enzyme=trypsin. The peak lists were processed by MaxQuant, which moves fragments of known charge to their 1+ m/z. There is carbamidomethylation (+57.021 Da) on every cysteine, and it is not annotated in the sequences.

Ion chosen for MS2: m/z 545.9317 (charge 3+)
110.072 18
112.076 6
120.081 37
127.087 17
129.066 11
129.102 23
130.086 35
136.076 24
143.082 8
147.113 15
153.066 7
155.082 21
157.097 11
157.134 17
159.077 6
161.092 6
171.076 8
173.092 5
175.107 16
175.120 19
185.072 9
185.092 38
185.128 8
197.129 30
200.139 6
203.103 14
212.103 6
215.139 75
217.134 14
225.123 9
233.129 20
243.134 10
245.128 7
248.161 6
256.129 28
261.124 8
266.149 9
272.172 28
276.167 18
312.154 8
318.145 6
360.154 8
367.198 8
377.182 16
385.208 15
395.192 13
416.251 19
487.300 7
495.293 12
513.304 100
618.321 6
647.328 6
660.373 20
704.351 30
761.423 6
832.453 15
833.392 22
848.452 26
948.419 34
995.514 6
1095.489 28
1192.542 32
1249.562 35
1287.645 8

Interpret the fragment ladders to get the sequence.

Precursor m/z 545.9317 at 3+ works out to 1634.773 Da neutral mass.

Reading from the C-terminal end, the y series starts at water plus a proton (19.018):
y1 175.120: +156.102 = R
y2 272.172: +97.052 = P
y4 487.300: +215.128 = a mass that would fit K + S
y5 647.328: +160.028 = C(+57.02)
y6 704.351: +57.023 = G
y7 833.392: +129.041 = E
y8 948.419: +115.027 = D
y9 1095.489: +147.070 = F
y10 1192.542: +97.053 = P
y11 1249.562: +57.020 = G
End of the y ladder to MH+: 386.22 = a gap (residues unknown)

Partial sequence: [386.22]GPFDEGC[215.128]PR.

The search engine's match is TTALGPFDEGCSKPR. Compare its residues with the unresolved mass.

- TTAL: calculated 386.217, observed 386.22
- SK: calculated 215.127, observed 215.128
Whole peptide: calculated 1634.772 Da, measured 1634.773.

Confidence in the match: 99%
Identified fragments: 185.09 -> b2-H2O, 120.08 -> imm. F, 1249.56 -> y11, 948.42 -> y8, 1192.54 -> y10, 704.35 -> y6, 256.13 -> b3-H2O, 272.17 -> y2, 1095.49 -> y9, 833.39 -> y7, 175.12 -> y1, 175.11 -> a2, 203.10 -> b2, 360.15 -> internal-PFD, 487.30 -> y4, 647.33 -> y5